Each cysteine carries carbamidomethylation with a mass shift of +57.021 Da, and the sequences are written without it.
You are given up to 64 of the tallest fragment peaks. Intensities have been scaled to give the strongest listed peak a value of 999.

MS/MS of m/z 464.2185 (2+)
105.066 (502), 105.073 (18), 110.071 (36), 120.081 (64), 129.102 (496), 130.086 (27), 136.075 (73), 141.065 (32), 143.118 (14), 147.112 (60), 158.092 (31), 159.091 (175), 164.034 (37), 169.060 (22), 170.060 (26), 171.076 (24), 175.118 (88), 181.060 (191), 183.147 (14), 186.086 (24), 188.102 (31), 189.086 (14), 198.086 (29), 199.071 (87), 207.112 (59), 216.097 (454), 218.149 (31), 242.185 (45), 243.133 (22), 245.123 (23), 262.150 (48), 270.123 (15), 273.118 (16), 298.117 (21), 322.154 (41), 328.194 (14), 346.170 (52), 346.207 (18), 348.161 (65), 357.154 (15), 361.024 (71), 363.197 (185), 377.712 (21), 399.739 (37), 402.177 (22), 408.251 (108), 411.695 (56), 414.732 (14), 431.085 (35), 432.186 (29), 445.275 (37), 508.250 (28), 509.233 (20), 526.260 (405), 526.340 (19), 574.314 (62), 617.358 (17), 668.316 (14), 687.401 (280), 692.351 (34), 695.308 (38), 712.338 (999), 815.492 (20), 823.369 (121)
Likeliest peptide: SQWYTSR - 99%
Modified residues: none
Elemental formula: C41H58N12O13
Error: -2.4 ppm
Share of listed intensity explained: 54%
Source protein: Dirigent protein (Mp_3g24140, A0AAF6B485)
Taxon: Marchantia polymorpha
Observed mass: 926.422 Da
Stretches of unproven order: S1-Q2
Fragment annotation:
136.075 → Y immonium
158.092 → y1-NH3
159.091 → W immonium
171.076 → int. TS-H2O
175.118 → y1
188.102 → a2
189.086 → int. TS
198.086 → b2-H2O
199.071 → b2-NH3
216.097 → b2
245.123 → y2-NH3
262.150 → y2
346.170 → y3-NH3
348.161 → y5-NH3++
363.197 → y3
402.177 → b3
411.695 → y6-H2O++
508.250 → y4-H2O
509.233 → y4-NH3
526.260 → y4
695.308 → y5-NH3
712.338 → y5
823.369 → y6-NH3

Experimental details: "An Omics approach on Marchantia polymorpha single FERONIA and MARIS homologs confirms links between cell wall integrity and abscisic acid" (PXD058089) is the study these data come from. The sample comes from Marchantia polymorpha. Recorded for this sample: run type: fraction series; material: thallus with rhizoids; pooled conditions: Tak-1, Tak-2, Mpfer-1, Mpmri-1; extract: strong cation exchange fractionation; fraction: SCX fraction 8. The enzyme used for digestion was trypsin. Which instrument and fragmentation? Q Exactive Plus and HCD.